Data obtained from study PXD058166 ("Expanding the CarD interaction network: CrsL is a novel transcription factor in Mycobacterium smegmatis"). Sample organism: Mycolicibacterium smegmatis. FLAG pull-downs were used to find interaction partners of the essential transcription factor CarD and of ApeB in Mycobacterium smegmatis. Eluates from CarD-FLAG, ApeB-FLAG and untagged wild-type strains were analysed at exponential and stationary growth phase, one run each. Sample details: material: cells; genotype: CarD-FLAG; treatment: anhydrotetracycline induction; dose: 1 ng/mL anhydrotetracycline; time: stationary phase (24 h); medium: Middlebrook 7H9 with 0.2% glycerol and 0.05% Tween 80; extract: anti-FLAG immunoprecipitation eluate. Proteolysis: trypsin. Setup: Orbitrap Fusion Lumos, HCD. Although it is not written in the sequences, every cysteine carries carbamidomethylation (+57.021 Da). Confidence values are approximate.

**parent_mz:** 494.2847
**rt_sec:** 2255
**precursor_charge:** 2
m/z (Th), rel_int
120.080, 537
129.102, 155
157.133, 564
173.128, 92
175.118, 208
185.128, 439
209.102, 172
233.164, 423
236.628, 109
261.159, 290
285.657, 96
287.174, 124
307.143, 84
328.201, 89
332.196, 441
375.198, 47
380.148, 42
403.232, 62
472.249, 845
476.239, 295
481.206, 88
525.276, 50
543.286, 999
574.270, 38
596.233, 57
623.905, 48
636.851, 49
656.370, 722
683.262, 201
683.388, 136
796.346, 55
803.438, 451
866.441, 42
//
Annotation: 120.080 [Imm-F], 157.133 [a2], 175.118 [y1], 185.128 [b2], 233.164 [int. LF-CO], 236.628 [y4^2], 261.159 [int. LF], 332.196 [b3], 375.198 [y3], 472.249 [y4], 525.276 [y5-H2O], 543.286 [y5], 656.370 [y6], 803.438 [y7]
Sequence: ALFLAPAER
Chance of being right: 99%
Mods: none
Matched intensity: 76%
Cleavages seen: 6 of 8
Source protein: Dihydroorotate dehydrogenase (quinone) (pyrD, A0QZY9)
Probable second peptide in the scan: CLKAPILSDSSCK (3+), giving 307.143 [y2], 481.206 [y4], 596.233 [y5], 683.262 [y6], 683.388 [b6], 796.346 [y7]